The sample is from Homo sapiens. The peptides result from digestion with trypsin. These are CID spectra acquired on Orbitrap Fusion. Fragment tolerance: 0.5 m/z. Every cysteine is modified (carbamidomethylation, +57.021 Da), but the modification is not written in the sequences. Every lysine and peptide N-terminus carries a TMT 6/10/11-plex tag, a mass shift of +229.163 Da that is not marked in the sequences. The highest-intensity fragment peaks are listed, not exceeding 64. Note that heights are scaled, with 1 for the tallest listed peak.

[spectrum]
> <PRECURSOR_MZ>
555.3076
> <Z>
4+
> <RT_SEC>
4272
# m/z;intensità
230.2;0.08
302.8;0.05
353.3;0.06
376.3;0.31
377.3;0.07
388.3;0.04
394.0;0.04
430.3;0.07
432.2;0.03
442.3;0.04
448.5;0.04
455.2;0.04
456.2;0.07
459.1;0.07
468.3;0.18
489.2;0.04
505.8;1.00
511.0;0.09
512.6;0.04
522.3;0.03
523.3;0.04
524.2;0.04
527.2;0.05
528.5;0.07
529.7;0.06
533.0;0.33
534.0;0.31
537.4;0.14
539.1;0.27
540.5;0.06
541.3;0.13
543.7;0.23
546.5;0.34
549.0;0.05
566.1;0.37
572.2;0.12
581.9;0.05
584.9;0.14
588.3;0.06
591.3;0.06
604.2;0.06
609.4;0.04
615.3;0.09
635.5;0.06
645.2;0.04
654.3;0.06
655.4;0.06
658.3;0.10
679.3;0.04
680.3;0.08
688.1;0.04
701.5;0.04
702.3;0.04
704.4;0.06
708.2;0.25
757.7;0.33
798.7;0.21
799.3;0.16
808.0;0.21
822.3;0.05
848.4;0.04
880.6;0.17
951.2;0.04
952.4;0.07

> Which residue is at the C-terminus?
Lysine (K).

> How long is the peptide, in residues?
16 residues long.

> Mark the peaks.
- y1 +K, 376.3
- y3 +VE, 604.2
- y12^3, 511.0
- b10^2, 658.3
- b11^2 +V, 708.2
- b12^2 +V, 757.7
- b13^2 +T, 808.0
- b13-18^2 or b13-17^2, 799.3
- y1 13C, 377.3

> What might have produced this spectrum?
  QVCAGNTHFAVVTVEK (99%)